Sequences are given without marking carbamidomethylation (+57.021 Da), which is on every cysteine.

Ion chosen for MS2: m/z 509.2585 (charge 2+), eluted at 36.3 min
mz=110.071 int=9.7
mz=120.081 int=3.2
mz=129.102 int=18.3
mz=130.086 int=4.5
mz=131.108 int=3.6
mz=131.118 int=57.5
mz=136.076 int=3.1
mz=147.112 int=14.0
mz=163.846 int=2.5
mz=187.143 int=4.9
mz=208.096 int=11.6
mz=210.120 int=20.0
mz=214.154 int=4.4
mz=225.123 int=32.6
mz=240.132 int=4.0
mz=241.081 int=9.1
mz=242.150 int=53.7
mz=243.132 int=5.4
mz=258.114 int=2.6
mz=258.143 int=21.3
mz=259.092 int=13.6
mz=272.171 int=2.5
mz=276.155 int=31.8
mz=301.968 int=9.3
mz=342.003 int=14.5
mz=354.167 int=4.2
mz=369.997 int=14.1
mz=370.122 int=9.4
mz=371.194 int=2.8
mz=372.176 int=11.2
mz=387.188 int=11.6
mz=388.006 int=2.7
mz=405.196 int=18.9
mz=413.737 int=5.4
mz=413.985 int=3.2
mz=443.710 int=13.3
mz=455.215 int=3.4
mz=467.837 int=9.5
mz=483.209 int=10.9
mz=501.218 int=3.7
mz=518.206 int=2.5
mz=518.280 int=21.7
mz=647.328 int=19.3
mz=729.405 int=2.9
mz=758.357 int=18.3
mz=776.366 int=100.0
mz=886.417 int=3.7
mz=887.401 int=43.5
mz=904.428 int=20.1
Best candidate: LQEELEEK [99%]
Modified residues: none; Chemical formula: C43H72N10O18; Explained intensity: 72%; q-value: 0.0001; Neutral mass: 1016.502 Da
Explained peaks: y1+ +K at 147.11, y2+ +E at 276.16, y3+ +E at 405.20, y4+ +L at 518.28, y5+ +E at 647.33, y6+ +E at 776.37, y7+ +Q at 904.43, b2+ +LQ at 242.15, b3+ +E at 371.19, y1-H2O+ at 129.10, y1-NH3+ at 130.09, y2-H2O+ at 258.14, y3-H2O+ at 387.19, y6-H2O+ at 758.36, y7-H2O+ at 886.42, y7-NH3+ at 887.40, y7-H2O++ at 443.71, b2-NH3+ at 225.12, b3-NH3+ at 354.17, b4-NH3+ at 483.21, a2+ at 214.15, int EE-H2O at 241.08, int EL at 243.13, int EE at 259.09, int EEL at 372.18, int EELE at 501.22

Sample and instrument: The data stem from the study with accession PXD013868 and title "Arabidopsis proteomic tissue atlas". Source organism: Arabidopsis thaliana. Experimental condition: strain: Columbia-0; genotype: wild type. Proteolysis: trypsin. The fragmentation method was HCD, and the measurements were made on Q Exactive HF.